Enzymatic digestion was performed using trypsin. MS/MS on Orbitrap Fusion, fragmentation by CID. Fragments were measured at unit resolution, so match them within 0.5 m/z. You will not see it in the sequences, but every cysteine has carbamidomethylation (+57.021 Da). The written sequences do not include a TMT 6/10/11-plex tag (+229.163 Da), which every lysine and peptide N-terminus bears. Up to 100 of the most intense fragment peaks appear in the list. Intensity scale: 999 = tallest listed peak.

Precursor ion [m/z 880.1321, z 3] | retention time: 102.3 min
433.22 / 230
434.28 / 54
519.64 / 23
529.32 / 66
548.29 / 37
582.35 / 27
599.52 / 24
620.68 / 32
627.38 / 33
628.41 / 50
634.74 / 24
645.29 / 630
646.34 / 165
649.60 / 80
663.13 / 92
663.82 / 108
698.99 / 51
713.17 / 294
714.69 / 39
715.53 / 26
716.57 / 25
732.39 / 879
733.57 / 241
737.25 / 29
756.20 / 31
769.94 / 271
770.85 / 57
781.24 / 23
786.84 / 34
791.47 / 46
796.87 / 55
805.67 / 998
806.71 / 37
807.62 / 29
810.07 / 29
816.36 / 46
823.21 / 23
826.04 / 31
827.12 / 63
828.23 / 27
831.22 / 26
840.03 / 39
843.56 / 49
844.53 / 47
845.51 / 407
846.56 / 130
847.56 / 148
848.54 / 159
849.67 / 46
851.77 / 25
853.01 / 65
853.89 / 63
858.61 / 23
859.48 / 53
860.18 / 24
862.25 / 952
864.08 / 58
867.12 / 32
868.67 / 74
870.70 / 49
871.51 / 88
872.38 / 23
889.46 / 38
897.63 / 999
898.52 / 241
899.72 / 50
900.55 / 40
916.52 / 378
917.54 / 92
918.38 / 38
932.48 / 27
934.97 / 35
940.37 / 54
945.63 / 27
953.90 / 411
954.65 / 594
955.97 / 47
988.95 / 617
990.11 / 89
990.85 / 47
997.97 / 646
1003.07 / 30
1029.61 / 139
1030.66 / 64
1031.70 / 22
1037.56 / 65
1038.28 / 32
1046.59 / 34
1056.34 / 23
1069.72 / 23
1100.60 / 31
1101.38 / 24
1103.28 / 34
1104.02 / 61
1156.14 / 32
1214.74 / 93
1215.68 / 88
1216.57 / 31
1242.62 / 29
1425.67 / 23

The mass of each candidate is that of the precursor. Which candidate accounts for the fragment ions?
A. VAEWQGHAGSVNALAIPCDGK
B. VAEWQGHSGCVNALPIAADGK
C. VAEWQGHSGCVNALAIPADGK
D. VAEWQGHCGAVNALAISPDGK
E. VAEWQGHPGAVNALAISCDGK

D; VAEWQGHCGAVNALAISPDGK. The b and y ions that match come to 15 for A, 13 for B, 13 for C, 27 for D and 11 for E.

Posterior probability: 99%
Identified fragments:
b(15)++: 897.63
b(13)++: 805.67
b(14)++: 862.25
y(5): 732.39
b(17)++: 997.97
y(4): 645.29
b(16)++: 953.90
y(6): 845.51
y(7): 916.52
b(11)++ or y(13)-NH3++: 713.17
b(12)++: 769.94
y(5) isotope: 733.57
y(2): 433.22
y(4) isotope: 646.34
y(8): 1029.61
y(6) isotope: 846.56
y(10): 1214.74
y(7) isotope: 917.54
b(10)++: 663.13
y(10) isotope: 1215.68
b(3): 529.32
b(7): 1037.56
y(8) isotope: 1030.66
y(2) isotope: 434.28
b(5): 843.56
y(3): 548.29
y(4)-H2O: 627.38
y(9): 1100.60